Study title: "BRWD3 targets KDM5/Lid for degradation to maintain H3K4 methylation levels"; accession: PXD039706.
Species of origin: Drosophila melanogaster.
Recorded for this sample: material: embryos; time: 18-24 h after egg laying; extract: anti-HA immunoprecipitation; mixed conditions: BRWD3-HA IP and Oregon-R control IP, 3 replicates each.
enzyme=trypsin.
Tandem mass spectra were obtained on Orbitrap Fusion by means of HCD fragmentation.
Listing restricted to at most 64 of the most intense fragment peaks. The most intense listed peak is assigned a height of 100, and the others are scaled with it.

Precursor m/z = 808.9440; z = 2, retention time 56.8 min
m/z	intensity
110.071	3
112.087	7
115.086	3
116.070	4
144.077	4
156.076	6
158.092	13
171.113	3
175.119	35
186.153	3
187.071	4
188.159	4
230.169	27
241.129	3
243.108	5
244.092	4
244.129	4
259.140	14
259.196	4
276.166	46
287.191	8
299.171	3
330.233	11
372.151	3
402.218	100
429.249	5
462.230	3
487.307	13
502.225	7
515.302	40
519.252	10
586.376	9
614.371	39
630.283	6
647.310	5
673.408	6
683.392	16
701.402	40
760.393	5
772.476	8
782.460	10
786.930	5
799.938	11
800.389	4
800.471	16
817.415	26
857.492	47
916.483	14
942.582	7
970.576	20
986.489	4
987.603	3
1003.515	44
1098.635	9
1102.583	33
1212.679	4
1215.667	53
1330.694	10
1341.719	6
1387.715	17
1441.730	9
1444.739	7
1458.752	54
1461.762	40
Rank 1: (tmt)-GDIVSVGLQGGETR
Reliability: confident, 99%
Modifications: a TMT 6/10/11-plex tag on the N-terminus
Mass error: +0.1 ppm
Backbone bonds with an ion: 13 of 13
Measured neutral mass: 1615.873 Da
Order not shown by the fragments: none
Fragment ions: {"112.087": "R-NH3 immonium", "158.092": "y1-NH3", "171.113": "GL internal", "175.119": "y1", "187.071": "GE internal", "230.169": "tag ion", "243.108": "QGG internal", "244.092": "GGE internal", "244.129": "SVG internal", "259.140": "y2-NH3", "259.196": "a1", "276.166": "y2", "287.191": "b1", "299.171": "GLQ internal", "372.151": "QGGE internal", "402.218": "b2", "462.230": "y4", "487.307": "a3", "502.225": "y5-NH3", "515.302": "b3", "519.252": "y5", "586.376": "a4", "614.371": "b4", "630.283": "y6-NH3", "647.310": "y6", "673.408": "a5", "683.392": "b5-H2O", "701.402": "b5", "760.393": "y7", "772.476": "a6", "782.460": "b6-H2O", "799.938": "precursor-H2O++", "800.389": "y8-NH3", "800.471": "b6", "817.415": "y8", "857.492": "b7", "916.483": "y9", "942.582": "a8", "970.576": "b8", "986.489": "y10-NH3", "1003.515": "y10", "1098.635": "b9", "1102.583": "y11", "1212.679": "b11", "1215.667": "y12", "1330.694": "y13", "1341.719": "b12"}